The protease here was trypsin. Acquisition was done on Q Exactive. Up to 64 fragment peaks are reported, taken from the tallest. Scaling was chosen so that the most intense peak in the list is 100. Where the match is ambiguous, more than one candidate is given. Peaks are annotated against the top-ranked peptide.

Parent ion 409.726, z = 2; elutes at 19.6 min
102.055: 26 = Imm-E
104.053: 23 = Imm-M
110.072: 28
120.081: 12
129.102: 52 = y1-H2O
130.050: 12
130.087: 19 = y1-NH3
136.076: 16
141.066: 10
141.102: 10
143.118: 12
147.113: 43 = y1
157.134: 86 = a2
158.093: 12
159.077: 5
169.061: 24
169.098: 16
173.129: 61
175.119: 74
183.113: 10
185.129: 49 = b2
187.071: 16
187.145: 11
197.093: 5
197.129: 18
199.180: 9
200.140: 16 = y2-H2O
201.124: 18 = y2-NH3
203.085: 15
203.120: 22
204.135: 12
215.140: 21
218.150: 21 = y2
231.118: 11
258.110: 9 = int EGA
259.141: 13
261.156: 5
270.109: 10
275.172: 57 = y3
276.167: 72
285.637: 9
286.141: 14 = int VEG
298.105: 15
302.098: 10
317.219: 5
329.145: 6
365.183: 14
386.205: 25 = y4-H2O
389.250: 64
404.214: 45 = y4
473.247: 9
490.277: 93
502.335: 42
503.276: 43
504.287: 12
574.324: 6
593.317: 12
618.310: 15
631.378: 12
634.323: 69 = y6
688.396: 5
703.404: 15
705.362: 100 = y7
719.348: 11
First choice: IAMVEGAK (0.99)
Molecular formula: C35H63N9O11S | Bond coverage: 6 of 7 | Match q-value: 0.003 | Peptide ends: one end was not made by the enzyme